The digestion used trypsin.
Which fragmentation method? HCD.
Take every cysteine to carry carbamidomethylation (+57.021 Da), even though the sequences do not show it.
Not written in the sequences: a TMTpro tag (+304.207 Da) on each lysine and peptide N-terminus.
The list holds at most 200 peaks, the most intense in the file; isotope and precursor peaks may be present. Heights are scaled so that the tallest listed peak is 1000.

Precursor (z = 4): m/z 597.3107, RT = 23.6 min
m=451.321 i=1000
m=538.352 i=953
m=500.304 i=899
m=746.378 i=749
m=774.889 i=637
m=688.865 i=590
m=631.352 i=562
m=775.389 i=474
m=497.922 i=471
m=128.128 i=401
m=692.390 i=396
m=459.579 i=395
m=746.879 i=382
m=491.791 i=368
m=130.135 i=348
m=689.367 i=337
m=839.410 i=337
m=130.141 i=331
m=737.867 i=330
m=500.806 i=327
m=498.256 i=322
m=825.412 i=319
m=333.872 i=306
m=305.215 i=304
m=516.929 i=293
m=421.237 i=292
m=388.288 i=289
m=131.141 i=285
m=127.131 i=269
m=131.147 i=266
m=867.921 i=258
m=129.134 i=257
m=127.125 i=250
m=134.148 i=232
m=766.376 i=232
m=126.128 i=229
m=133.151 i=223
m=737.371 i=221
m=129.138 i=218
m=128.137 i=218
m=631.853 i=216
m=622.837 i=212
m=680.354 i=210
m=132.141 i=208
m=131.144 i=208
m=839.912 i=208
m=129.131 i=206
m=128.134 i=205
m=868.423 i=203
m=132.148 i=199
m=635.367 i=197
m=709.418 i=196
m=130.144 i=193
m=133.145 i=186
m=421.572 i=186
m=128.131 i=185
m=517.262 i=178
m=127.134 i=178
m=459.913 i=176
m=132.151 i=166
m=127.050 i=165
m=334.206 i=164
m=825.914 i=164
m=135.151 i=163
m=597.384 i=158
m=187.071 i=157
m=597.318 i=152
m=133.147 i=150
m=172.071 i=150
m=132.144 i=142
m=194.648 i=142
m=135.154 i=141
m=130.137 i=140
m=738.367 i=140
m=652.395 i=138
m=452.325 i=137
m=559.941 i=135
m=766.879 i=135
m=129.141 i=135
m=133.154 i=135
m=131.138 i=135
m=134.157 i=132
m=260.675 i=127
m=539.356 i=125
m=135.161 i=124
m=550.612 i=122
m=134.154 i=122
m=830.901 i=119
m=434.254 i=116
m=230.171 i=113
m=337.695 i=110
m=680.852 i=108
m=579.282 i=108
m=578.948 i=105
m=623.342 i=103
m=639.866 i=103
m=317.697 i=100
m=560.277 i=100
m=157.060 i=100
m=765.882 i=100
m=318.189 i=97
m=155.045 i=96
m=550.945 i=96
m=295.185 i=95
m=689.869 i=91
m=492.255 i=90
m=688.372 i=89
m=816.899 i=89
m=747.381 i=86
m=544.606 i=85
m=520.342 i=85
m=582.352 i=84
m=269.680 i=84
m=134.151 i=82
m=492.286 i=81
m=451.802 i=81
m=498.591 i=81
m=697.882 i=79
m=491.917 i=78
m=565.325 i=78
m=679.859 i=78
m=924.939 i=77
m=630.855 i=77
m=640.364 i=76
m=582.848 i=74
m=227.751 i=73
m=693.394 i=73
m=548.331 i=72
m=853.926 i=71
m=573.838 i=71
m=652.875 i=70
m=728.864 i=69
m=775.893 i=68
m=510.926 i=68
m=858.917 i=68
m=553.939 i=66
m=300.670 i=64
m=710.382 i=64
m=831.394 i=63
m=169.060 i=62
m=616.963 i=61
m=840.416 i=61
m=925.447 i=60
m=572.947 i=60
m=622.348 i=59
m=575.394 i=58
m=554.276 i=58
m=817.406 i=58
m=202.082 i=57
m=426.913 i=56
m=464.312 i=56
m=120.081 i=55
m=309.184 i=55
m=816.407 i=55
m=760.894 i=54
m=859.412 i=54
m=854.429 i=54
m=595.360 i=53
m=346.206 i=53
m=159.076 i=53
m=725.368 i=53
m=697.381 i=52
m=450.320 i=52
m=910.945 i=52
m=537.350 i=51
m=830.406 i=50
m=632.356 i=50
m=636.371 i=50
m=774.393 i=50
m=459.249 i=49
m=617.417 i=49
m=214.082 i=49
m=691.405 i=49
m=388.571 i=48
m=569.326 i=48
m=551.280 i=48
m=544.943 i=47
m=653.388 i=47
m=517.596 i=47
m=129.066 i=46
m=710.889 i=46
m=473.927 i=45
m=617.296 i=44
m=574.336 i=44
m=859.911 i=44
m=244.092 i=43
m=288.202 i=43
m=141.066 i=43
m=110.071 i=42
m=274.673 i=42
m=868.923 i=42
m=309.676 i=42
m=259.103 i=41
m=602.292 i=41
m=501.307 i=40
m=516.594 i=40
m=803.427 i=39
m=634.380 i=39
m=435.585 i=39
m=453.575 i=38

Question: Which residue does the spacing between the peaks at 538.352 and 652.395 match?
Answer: Observed 114.043, residue mass 114.043, matched to asparagine (N).

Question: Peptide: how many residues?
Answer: A total of 16 residues.

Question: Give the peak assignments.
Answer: 451.321 -> y1; 538.352 -> y2; 269.680 -> y2^2+; 652.395 -> y3; 709.418 -> y4; 617.417 -> b2; 500.304 -> b6^2+; 333.872 -> b6^3+; 573.838 -> b7^2+; 631.352 -> b8^2+; 421.237 -> b8^3+; 688.865 -> b9^2+; 459.579 -> b9^3+; 746.378 -> b10^2+; 497.922 -> b10^3+; 774.889 -> b11^2+; 516.929 -> b11^3+; 839.410 -> b12^2+; 559.941 -> b12^3+; 867.921 -> b13^2+; 578.948 -> b13^3+; 924.939 -> b14^2+; 616.963 -> b14^3+; 520.342 -> y2-H2O; 260.675 -> y2-H2O^2+; 634.380 -> y3-H2O; 635.367 -> y3-NH3; 317.697 -> y3-H2O^2+; 318.189 -> y3-NH3^2+; 691.405 -> y4-H2O; 692.390 -> y4-NH3; 346.206 -> y4-H2O^2+; 491.791 -> b6-NH3^2+; 565.325 -> b7-NH3^2+; 622.348 -> b8-H2O^2+; 622.837 -> b8-NH3^2+; 679.859 -> b9-H2O^2+; 680.354 -> b9-NH3^2+; 737.371 -> b10-H2O^2+; 737.867 -> b10-NH3^2+; 765.882 -> b11-H2O^2+; 766.376 -> b11-NH3^2+; 830.406 -> b12-H2O^2+; 830.901 -> b12-NH3^2+; 858.917 -> b13-H2O^2+; 159.076 -> internal GE-CO; 169.060 -> internal GE-H2O; 172.071 -> internal GN; 187.071 -> internal GE; 202.082 -> internal NS; 244.092 -> internal GEG; 259.103 -> internal GNS; 120.081 -> Imm-F; 305.215 -> tag ion; 126.128 -> reporter ion; 127.125 -> reporter ion; 127.131 -> reporter ion; 127.134 -> reporter ion; 128.128 -> reporter ion; 128.131 -> reporter ion; 128.134 -> reporter ion; 128.137 -> reporter ion; 129.131 -> reporter ion; 129.134 -> reporter ion; 129.138 -> reporter ion; 129.141 -> reporter ion; 130.135 -> reporter ion; 130.137 -> reporter ion; 130.141 -> reporter ion; 130.144 -> reporter ion; 131.138 -> reporter ion; 131.141 -> reporter ion; 131.144 -> reporter ion; 131.147 -> reporter ion; 132.141 -> reporter ion; 132.144 -> reporter ion; 132.148 -> reporter ion; 132.151 -> reporter ion; 133.145 -> reporter ion; 133.147 -> reporter ion; 133.151 -> reporter ion; 133.154 -> reporter ion; 134.148 -> reporter ion; 134.151 -> reporter ion; 134.154 -> reporter ion; 134.157 -> reporter ion; 135.151 -> reporter ion; 135.154 -> reporter ion; 135.161 -> reporter ion; 334.206 -> b6^3+ iso1; 421.572 -> b8^3+ iso1; 452.325 -> y1 iso1; 459.913 -> b9^3+ iso1; 498.256 -> b10^3+ iso1; 498.591 -> b10^3+ iso2; 500.806 -> b6^2+ iso1; 501.307 -> b6^2+ iso2; 517.262 -> b11^3+ iso1; 517.596 -> b11^3+ iso2; 539.356 -> y2 iso1; 560.277 -> b12^3+ iso1; 574.336 -> b7^2+ iso1; 579.282 -> b13^3+ iso1; 617.296 -> b14^3+ iso1; 623.342 -> b8-NH3^2+ iso1; 631.853 -> b8^2+ iso1; 632.356 -> b8^2+ iso2; 636.371 -> y3-NH3 iso1; 680.852 -> b9-NH3^2+ iso1; 689.367 -> b9^2+ iso1; 689.869 -> b9^2+ iso2; 693.394 -> y4-NH3 iso1; 738.367 -> b10-NH3^2+ iso1; 746.879 -> b10^2+ iso1; 747.381 -> b10^2+ iso2; 766.879 -> b11-NH3^2+ iso1; 775.389 -> b11^2+ iso1; 775.893 -> b11^2+ iso2; 839.912 -> b12^2+ iso1; 840.416 -> b12^2+ iso2; 859.412 -> b13-H2O^2+ iso1; 859.911 -> b13-H2O^2+ iso2; 868.423 -> b13^2+ iso1; 868.923 -> b13^2+ iso2; 925.447 -> b14^2+ iso1

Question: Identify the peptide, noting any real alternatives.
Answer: RRPGLDFDDDGEGNSK, probability 0.99

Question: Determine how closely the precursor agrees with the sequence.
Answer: Calculated m/z 597.3115 implies an error of -1.4 ppm.

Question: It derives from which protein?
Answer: Aryl hydrocarbon receptor nuclear translocator (ARNT, P27540), residues 43 to 58.

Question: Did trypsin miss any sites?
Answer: 1 (after R1).

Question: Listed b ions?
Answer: b2, b6, b7, b8, b9, b10, b11, b12, b13 and b14.